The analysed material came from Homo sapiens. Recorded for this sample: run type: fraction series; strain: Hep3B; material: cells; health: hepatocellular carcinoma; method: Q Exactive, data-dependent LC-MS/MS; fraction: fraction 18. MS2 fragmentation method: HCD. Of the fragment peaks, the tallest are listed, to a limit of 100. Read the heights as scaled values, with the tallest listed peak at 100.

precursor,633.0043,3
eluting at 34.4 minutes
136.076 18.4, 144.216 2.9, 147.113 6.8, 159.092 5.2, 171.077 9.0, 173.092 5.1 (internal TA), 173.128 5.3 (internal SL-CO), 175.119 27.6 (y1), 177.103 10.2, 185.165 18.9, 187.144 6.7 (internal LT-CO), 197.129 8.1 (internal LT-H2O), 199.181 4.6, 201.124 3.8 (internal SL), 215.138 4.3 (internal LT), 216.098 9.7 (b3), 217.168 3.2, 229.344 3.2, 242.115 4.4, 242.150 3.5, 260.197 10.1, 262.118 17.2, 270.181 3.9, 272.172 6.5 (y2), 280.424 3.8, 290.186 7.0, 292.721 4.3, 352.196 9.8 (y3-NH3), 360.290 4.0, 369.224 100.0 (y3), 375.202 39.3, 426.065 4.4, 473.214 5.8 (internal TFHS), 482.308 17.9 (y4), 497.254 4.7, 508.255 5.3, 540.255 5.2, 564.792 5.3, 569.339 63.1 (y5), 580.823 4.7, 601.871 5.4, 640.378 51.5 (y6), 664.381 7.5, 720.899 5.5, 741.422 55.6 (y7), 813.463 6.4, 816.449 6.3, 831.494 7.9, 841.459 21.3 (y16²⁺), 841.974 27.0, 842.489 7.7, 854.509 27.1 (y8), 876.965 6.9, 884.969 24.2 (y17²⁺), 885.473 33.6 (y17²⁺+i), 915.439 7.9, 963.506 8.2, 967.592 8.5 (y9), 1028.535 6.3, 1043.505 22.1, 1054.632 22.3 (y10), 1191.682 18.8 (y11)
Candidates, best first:
1. GASGGQTFHSLLTASLPPR [near certain, 99%]
Elemental formula: C83H133N25O26
Precursor mass error: +3.0 ppm
Share of listed intensity explained: 62%
Protein: Integrator complex subunit 1 (INTS1, Q8N201)
Organism: Homo sapiens
Order not shown by the fragments: G1-A2, G4-F8